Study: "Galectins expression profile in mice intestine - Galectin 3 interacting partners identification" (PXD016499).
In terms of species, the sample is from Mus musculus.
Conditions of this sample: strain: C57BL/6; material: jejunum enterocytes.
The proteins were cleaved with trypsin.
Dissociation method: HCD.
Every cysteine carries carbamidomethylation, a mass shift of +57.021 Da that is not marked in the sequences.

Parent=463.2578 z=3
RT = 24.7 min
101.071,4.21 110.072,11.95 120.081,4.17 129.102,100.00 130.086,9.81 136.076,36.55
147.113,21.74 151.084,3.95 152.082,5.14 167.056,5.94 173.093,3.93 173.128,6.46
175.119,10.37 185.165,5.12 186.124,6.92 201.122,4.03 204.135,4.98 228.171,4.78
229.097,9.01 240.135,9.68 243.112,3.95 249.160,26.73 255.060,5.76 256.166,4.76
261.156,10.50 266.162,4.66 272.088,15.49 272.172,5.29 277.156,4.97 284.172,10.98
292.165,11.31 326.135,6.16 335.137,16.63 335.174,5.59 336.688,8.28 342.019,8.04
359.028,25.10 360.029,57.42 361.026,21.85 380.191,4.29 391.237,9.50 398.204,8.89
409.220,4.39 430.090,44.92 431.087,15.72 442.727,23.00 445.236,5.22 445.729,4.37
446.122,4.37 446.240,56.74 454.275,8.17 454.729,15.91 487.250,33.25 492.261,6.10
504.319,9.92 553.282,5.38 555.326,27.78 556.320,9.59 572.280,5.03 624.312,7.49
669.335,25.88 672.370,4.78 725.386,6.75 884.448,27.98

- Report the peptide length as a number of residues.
  12 amino acid residues.

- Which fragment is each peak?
  147.113 -> y(1); 261.156 -> y(2); 487.250 -> y(4); 672.370 -> y(6); 336.688 -> y(6)²⁺; 884.448 -> y(8); 442.727 -> y(8)²⁺; 492.261 -> y(9)²⁺; 277.156 -> b(2); 504.319 -> b(4); 129.102 -> y(1)-H2O; 130.086 -> y(1)-NH3; 249.160 -> a(2); 391.237 -> YKV internal; 398.204 -> PDGK internal; 136.076 -> Y immonium

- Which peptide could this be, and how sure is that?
  LYKVPDGKPENK
Est. probability: 99%
Alternative assignments: none

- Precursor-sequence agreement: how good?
  We calculate m/z 463.2575, so the error is +0.6 ppm.

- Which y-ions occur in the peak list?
  y1, y2, y4, y6, y8 and y9.

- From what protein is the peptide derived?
  Inorganic pyrophosphatase 2, mitochondrial (Ppa2, Q91VM9), residues 235 to 246.

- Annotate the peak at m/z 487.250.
  The ion y(4) accounts for m/z 487.250: the last 4 residues (PENK), charge 1+.